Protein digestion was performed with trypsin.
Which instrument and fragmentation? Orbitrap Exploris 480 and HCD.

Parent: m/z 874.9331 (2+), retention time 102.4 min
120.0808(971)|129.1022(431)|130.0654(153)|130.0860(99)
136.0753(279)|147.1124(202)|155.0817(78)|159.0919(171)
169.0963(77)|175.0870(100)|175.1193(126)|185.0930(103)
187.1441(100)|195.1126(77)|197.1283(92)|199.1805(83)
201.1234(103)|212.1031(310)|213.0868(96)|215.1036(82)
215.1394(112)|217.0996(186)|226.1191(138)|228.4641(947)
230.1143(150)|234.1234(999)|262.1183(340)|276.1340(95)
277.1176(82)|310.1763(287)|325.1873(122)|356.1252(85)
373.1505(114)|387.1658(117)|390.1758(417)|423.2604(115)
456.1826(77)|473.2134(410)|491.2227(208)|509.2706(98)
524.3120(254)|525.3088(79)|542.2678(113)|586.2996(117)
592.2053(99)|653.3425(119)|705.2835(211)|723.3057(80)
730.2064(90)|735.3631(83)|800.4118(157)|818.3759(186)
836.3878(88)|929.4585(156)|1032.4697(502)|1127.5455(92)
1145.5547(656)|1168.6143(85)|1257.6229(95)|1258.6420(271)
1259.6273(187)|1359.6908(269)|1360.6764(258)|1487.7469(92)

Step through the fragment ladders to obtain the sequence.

A precursor at m/z 874.9331 with charge 2+ means a neutral mass of 1747.852 Da.

Stepping through the y ions from the C-terminus, beginning from water plus a proton (19.018):
y1 147.1124: +128.0946 = K
y2 310.1763: +163.0639 = Y
y3 423.2604: +113.0841 = L/I
y4 524.3120: +101.0516 = T
y5 653.3425: +129.0305 = E
y6 800.4118: +147.0693 = F
y7 929.4585: +129.0467 = E
y8 1032.4697: +103.0112 = C
y9 1145.5547: +113.0850 = L/I
y10 1258.6420: +113.0873 = L/I
y11 1359.6908: +101.0488 = T
y12 1487.7469: +128.0561 = Q
Intact peptide (MH+) less the final y ion: 261.11 = a gap that could be F + N

The b series goes from the N-terminus, and its starting value is a proton (1.007):
b2 262.1183: +261.1110 = a gap that could be F + N
b3 390.1758: +128.0575 = Q
b4 491.2227: +101.0469 = T

Putting the steps together: <261.1110>QTLLCEFETLYK. This is not a full sequence. L = Leu or Ile.

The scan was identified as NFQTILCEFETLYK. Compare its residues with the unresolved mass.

Gap 261.1110 -> NF (261.111)
Its calculated mass is 1747.849 Da, and the precursor gives 1747.852.

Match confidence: confident, 99%
Interpreted peaks: 147.11 (y1) | 310.18 (y2) | 423.26 (y3) | 524.31 (y4) | 653.34 (y5) | 800.41 (y6) | 929.46 (y7) | 1032.47 (y8) | 1145.55 (y9) | 1258.64 (y10) | 1359.69 (y11) | 1487.75 (y12) | 262.12 (b2) | 390.18 (b3) | 491.22 (b4) | 129.10 (y1-H2O) | 130.09 (y1-NH3) | 1127.55 (y9-H2O) | 735.36 (y12-H2O 2+) | 373.15 (b3-NH3) | 473.21 (b4-H2O) | 586.30 (b5-H2O) | 234.12 (a2) | 187.14 (internal TI-CO) | 197.13 (internal TI-H2O) | 212.10 (internal QT-H2O) | 215.14 (internal TI) | 217.10 (internal LC) | 230.11 (internal QT) | 276.13 (internal FQ) | 277.12 (internal EF) | 120.08 (F immonium) | 136.08 (Y immonium)